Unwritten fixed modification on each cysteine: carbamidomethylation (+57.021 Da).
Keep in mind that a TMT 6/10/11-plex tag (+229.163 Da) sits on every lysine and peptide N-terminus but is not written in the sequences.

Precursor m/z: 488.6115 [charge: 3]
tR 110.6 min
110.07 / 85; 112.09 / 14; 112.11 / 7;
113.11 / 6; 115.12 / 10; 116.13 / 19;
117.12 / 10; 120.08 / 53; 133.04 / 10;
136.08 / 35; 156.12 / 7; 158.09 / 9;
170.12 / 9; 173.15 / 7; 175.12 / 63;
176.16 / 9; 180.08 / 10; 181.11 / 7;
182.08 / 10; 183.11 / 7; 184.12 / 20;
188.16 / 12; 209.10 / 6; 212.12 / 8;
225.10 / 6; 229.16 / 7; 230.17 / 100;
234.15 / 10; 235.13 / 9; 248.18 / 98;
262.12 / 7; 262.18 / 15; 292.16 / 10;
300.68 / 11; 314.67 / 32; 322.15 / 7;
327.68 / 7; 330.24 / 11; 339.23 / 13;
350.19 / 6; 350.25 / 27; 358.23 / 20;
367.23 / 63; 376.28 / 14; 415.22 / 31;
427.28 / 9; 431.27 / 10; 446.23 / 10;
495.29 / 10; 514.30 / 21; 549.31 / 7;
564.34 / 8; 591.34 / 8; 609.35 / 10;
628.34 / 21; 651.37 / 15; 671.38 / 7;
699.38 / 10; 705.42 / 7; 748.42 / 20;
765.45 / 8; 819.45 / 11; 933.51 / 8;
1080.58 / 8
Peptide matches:
1. HFNAPSHIRR, firm
Modified residues: only the fixed ones; Calculated monoisotopic mass: 1462.8109 Da; Matched intensity: 55%; Backbone bonds with an ion: 5 of 9; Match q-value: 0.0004; Precursor neutral mass: 1462.813 Da; Residues the ladder does not order: P5-R9
Ion assignments: 110.07 = imm H, 112.09 = imm R-NH3, 120.08 = imm F, 158.09 = y1-NH3, 175.12 = y1, 184.12 = b1^2, 225.10 = int(SH), 230.17 = whole tag, 262.12 = int(FN), 314.67 = b3^2, 322.15 = int(PSH), 339.23 = a1, 350.19 = b4^2, 367.23 = b1, 427.28 = y3-NH3, 514.30 = b2, 549.31 = y9^2, 564.34 = y4-NH3, 591.34 = int(PSHIR), 628.34 = b3, 651.37 = y5-NH3, 671.38 = a4, 699.38 = b4, 748.42 = y6-NH3, 765.45 = y6, 933.51 = y8-NH3, 1080.58 = y9-NH3

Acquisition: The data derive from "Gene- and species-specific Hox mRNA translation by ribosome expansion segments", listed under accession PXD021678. Sample: Mus musculus. Recorded for this sample: strain: C3H/10T1/2; material: cell lysate; extract: 4xS1m aptamer RNA pulldown, RNase A eluate. Proteolytic enzyme: trypsin. The instrument was LTQ Orbitrap Elite, and the fragmentation method was HCD.